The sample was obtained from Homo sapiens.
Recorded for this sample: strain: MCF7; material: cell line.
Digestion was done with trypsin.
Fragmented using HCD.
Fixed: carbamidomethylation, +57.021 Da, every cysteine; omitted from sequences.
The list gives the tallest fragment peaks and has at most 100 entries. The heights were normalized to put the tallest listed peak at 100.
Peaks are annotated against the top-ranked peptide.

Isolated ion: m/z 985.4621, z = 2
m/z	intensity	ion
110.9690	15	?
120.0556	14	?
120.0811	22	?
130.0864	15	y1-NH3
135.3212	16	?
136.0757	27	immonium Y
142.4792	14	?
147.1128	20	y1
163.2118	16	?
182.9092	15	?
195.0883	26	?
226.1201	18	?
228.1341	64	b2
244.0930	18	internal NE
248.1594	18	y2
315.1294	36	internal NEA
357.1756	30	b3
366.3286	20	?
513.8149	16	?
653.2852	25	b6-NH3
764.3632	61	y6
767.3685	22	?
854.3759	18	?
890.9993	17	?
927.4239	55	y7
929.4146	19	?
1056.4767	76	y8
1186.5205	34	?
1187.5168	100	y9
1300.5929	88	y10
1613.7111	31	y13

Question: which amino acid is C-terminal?
Lysine, written K.

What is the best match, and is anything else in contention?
{"INEANQLMQ(deam)YDQCLTK": 0.90}